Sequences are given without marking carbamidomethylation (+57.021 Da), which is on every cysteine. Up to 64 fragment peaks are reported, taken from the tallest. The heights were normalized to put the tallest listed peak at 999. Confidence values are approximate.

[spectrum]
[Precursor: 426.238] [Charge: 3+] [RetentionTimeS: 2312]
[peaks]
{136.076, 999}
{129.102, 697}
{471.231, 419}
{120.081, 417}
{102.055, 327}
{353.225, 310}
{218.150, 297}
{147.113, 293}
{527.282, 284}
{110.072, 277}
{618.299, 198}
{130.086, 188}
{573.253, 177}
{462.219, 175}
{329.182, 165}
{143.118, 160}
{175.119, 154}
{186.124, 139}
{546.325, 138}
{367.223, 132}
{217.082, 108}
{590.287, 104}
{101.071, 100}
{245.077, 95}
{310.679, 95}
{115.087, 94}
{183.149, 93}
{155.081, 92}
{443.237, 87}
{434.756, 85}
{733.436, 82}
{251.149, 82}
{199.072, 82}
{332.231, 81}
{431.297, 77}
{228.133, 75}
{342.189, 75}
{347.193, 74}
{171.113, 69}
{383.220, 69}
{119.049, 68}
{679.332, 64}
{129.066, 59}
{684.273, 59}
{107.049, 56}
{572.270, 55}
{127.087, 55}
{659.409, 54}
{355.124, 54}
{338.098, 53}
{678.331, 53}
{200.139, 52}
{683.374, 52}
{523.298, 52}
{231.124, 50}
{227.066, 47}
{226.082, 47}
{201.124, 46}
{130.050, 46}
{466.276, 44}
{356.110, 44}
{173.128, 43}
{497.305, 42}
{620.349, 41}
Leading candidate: RANEFIDVGKK
How sure: very strong
Other candidates: n/a
Mods: none
Calculated mass: 1275.6935 Da
Backbone bonds with an ion: 7 of 10
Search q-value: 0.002
Source protein: Eukaryotic translation initiation factor 3 subunit A (DPMN_164992, A0A9D4EW33)
Location: 14-24
Order not shown by the fragments: R1-N3, G9-K10
Fragment annotation:
m/z 102.055: immonium E
m/z 120.081: immonium F
m/z 129.102: y1-H2O+
m/z 130.086: y1-NH3+
m/z 147.113: y1+
m/z 332.231: y3+
m/z 342.189: b3+
m/z 431.297: y4+
m/z 443.237: a4+
m/z 471.231: b4+
m/z 546.325: y5+
m/z 618.299: b5+
m/z 659.409: y6+

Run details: Source organism: Dreissena rostriformis bugensis. The sample: material: digestive gland. The protein sample was treated with trypsin for digestion. The measurements were made on Q Exactive HF-X.